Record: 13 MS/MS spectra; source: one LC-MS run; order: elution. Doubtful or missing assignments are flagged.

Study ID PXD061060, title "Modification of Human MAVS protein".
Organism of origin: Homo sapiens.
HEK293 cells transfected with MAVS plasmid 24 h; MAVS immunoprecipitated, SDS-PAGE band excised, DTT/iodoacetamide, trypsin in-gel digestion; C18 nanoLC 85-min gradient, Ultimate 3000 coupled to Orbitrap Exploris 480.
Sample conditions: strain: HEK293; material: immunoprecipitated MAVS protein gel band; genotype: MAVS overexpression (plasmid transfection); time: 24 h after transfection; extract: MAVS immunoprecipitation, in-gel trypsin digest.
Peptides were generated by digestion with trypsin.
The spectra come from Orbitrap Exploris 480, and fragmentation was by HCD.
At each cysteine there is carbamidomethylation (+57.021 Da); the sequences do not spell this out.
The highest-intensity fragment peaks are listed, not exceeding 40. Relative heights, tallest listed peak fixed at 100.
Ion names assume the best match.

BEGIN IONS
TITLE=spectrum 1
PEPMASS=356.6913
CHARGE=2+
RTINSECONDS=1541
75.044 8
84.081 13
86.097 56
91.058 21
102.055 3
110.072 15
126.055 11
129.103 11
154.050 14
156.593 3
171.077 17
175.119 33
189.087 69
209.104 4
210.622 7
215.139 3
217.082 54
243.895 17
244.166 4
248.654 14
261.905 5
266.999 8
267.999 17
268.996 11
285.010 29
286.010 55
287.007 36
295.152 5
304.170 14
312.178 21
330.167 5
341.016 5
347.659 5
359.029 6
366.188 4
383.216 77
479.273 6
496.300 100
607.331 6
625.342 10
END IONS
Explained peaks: no ion series assigned
First choice: unknown
Observed mass: 711.368 Da

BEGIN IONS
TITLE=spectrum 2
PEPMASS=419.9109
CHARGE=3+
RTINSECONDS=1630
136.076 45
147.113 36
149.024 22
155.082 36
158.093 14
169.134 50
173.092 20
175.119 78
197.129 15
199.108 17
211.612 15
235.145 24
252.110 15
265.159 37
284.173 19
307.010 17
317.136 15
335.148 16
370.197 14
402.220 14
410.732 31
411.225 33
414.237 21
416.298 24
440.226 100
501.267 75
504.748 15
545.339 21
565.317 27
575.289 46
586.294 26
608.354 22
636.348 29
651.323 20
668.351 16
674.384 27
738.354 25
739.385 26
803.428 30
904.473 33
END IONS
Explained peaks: {"y1": 147.113, "y3": 416.298, "y4": 545.339, "y5": 674.384, "y6": 803.428, "y6²⁺": 402.220, "y7": 904.473, "y8²⁺": 501.267, "y9²⁺": 565.317, "precursor-NH3³⁺": 414.237}
First choice: KKPTEEEIRK
Certainty: 0.99
Calculated mass: 1256.7089 Da; Precursor mass error: +1.6 ppm; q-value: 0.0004; Observed mass: 1256.711 Da

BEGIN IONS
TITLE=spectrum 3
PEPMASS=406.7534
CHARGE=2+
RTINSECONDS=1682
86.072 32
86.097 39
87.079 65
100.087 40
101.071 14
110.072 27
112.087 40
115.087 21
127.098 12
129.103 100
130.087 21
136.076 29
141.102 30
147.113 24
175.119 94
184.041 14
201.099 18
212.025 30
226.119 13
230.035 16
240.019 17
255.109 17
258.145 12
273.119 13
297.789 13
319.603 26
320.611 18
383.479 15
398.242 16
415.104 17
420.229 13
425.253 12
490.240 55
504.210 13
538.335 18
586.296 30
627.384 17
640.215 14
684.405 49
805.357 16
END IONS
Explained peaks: {"y1": 147.113, "y6": 627.384, "y7": 684.405, "b5": 425.253, "b6": 538.335, "y1-H2O": 129.103, "y1-NH3": 130.087, "y2-NH3": 258.145, "precursor-NH3²⁺": 398.242, "L/I immonium": 86.097, "Q immonium": 101.071}
First choice: KGPAAIQK
Certainty: 0.90
Calculated mass: 811.4916 Da; Precursor mass error: +0.8 ppm; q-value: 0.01; Observed mass: 811.492 Da

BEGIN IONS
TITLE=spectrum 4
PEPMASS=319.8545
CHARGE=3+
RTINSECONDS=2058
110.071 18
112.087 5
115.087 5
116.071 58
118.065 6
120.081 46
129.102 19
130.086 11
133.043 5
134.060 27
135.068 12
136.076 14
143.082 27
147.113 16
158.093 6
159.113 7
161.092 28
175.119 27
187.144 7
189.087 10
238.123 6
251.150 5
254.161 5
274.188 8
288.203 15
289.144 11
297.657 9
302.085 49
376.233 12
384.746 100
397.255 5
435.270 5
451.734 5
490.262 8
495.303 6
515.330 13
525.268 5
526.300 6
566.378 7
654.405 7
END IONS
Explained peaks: no ion series assigned
First choice: unknown
Observed mass: 956.542 Da

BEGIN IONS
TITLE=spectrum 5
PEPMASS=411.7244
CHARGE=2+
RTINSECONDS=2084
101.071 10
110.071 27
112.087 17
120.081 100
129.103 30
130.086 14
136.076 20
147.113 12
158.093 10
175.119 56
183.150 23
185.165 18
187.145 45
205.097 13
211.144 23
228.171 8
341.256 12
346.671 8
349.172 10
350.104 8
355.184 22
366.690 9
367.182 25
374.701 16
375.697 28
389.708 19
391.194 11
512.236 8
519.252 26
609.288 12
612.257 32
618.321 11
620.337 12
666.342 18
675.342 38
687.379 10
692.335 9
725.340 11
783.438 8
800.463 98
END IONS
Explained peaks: no ion series assigned
First choice: unidentified
Observed mass: 821.434 Da

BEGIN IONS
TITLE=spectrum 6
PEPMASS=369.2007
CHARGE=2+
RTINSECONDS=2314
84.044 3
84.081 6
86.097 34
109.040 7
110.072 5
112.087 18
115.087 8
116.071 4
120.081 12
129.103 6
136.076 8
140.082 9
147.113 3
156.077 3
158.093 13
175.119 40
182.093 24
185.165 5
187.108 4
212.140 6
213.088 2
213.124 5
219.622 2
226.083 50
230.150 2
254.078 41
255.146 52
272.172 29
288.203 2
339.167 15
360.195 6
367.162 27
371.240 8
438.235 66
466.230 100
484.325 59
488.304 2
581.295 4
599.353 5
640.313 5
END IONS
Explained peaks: no ion series assigned
First choice: unknown
Observed mass: 736.387 Da

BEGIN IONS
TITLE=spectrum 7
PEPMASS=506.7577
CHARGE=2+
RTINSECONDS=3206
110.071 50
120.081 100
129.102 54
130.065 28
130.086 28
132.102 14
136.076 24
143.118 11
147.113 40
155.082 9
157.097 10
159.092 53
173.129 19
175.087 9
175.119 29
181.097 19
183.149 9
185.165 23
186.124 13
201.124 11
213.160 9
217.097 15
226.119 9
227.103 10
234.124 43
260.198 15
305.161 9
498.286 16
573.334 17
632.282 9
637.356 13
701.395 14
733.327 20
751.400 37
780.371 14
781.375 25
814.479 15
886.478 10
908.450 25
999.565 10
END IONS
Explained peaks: {"y1": 147.113, "y2": 260.198, "y5": 637.356, "y6": 751.400, "y1-H2O": 129.102, "y1-NH3": 130.086, "a2": 234.124, "F immonium": 120.081}
First choice: NFNETFLK
Certainty: 0.85
Also possible: another sequence or form - 0.15
Calculated mass: 1011.5025 Da; Precursor mass error: -1.7 ppm; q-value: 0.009; Observed mass: 1011.501 Da

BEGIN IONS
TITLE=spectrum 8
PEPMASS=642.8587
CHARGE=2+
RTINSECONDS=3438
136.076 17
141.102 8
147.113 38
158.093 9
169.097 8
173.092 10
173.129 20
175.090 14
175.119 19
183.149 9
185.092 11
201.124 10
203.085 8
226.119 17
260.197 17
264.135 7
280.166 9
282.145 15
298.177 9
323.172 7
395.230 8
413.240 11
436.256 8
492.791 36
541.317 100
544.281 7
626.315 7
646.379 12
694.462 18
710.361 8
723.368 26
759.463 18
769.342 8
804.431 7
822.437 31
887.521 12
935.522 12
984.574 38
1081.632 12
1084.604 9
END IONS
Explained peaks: {"y1": 175.119, "y6": 694.462, "y10": 1084.604, "b2": 201.124, "y1-NH3": 158.093, "a2": 173.129}
First choice: SLDSSTPLPIVR
Certainty: 0.40
Also possible: another sequence or form - 0.60
Observed mass: 1283.703 Da

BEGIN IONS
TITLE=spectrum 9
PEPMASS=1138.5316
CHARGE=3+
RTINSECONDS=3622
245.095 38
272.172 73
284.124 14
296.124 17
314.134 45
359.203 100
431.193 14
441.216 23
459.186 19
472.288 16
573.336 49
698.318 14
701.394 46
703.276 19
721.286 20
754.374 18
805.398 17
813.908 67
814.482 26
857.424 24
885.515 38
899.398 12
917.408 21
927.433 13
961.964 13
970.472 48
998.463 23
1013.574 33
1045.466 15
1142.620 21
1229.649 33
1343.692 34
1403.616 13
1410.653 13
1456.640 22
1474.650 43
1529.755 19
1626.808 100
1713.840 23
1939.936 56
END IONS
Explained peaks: {"y2": 272.172, "y3": 359.203, "y4": 472.288, "y5": 573.336, "y6": 701.394, "y7": 814.482, "y8": 885.515, "y9": 1013.574, "y10": 1142.620, "y11": 1229.649, "y12": 1343.692, "y14": 1529.755, "y15": 1626.808, "y15²⁺": 813.908, "y16": 1713.840, "y16²⁺": 857.424, "y18": 1939.936, "y18²⁺": 970.472, "b3": 314.134, "b6": 721.286, "b8": 917.408, "b9": 1045.466, "b12": 1403.616, "b13": 1474.650, "y15-NH3²⁺": 805.398, "y18-NH3²⁺": 961.964, "b3-H2O": 296.124, "b4-H2O": 459.186, "b6-H2O": 703.276, "b8-H2O": 899.398, "b13-CH4SO": 1410.653, "b13-H2O": 1456.640, "PM[Oxidation] internal": 245.095, "PGE internal": 284.124, "PM[Oxidation]PV internal": 441.216, "PM[Oxidation]PVQE internal": 698.318}
First choice: EPSYPM[Oxidation]PVQETQAPESPGENSEQALQTLSPR
Certainty: 0.99
Calculated mass: 3412.5729 Da; Precursor mass error: +0.0 ppm; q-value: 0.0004; Observed mass: 3412.573 Da

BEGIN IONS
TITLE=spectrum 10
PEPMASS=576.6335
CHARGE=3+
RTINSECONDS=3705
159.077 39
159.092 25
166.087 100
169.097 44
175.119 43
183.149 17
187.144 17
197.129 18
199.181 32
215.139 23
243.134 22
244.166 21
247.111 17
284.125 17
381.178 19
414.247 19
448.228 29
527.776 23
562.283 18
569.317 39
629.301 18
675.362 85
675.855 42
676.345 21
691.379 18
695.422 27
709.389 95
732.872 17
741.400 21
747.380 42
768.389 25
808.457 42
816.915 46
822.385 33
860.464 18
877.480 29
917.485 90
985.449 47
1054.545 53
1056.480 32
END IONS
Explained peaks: no ion series assigned
First choice: no reliable match
Observed mass: 1726.879 Da

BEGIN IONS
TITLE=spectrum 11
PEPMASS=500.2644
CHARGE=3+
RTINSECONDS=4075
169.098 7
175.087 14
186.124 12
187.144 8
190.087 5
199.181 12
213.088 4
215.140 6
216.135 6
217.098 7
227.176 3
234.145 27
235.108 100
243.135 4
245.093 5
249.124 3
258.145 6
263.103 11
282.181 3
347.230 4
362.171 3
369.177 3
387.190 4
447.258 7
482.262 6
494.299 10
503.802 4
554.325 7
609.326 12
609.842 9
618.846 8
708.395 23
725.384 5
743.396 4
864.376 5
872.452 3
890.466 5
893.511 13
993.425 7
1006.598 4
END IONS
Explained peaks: no ion series assigned
First choice: unknown
Observed mass: 1497.771 Da

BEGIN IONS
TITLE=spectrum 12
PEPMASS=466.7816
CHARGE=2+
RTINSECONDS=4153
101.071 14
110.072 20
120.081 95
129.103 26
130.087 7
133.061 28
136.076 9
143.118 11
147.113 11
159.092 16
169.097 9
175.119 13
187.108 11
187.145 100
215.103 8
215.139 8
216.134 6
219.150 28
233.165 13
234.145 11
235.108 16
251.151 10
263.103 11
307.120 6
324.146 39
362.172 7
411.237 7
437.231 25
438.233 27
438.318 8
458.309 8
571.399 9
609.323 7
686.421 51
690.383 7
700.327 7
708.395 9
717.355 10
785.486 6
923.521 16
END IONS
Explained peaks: {"y1": 175.119, "y4": 458.309, "y5": 571.399, "y6": 686.421, "y7": 785.486, "b3": 362.172, "a2": 219.150, "F immonium": 120.081}
First choice: FVDILGLR
Certainty: 0.90
Calculated mass: 931.5491 Da; Precursor mass error: -0.5 ppm; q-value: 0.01; Observed mass: 931.549 Da

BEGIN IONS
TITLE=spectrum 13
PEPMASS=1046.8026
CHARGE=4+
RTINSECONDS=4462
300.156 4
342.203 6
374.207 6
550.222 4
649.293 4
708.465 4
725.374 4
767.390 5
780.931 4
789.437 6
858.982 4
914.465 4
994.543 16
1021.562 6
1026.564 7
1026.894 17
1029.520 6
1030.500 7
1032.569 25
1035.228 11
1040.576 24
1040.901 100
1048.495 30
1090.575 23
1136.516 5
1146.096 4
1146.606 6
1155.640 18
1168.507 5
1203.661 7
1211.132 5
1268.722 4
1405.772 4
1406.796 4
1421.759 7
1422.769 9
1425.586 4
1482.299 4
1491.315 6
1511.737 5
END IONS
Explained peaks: {"y10": 1155.640, "y11": 1268.722, "y12": 1405.772, "y20²⁺": 1146.096, "y27²⁺": 1511.737, "b7": 708.465, "y9-H2O": 1040.576, "y20²⁺ M+1": 1146.606}
First choice: VVSPVLILDLISGDDDLEAQEDVTLEHLPESVLQDVIR
Certainty: 0.60
Also possible: another sequence or form - 0.40
Observed mass: 4183.181 Da